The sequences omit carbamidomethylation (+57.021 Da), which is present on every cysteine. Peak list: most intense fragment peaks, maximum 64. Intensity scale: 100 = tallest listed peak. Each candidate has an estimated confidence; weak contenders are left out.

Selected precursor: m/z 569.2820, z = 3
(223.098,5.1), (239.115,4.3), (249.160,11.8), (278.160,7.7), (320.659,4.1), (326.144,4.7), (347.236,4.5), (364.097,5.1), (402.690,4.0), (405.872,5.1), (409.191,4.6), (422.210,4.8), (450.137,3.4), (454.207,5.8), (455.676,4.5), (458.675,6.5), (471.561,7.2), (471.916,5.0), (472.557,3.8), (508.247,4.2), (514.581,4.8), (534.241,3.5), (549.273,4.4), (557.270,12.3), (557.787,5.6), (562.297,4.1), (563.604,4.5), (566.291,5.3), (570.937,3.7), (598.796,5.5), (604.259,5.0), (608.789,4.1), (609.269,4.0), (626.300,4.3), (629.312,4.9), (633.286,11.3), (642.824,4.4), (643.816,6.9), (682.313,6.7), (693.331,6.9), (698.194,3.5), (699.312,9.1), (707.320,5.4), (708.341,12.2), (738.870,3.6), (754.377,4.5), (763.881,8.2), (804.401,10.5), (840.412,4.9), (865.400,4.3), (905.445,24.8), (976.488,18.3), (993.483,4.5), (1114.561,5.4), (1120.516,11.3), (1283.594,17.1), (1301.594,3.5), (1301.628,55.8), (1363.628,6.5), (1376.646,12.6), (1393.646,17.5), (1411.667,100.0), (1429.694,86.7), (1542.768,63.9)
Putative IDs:
  YLQSTHATTHQQYK 0.99
Calculated mass: 1704.8220 Da
Share of listed intensity explained: 62%
Backbone bonds with an ion: 8 of 13
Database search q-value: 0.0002
Precursor neutral mass: 1704.824 Da
Residues the ladder does not order: S4-T5, T9-H10, Q11-K14
Peak identities:
- 239.115: TH internal
- 249.160: a2
- 326.144: STH internal
- 454.207: QSTH internal
- 549.273: y4-NH3
- 557.270: y9²⁺
- 563.604: parent-NH3³⁺
- 566.291: y4
- 598.796: y10-H2O²⁺
- 626.300: b11-NH3²⁺
- 804.401: y6
- 905.445: y7
- 976.488: y8
- 1283.594: y11-H2O
- 1301.628: y11
- 1411.667: y12-H2O
- 1429.694: y12
- 1542.768: y13

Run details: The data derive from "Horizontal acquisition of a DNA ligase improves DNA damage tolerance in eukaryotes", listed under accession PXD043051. Sample from Adineta vaga. Sample conditions: material: whole animal soluble protein extract. The enzyme used for digestion was trypsin. Which instrument? timsTOF Pro.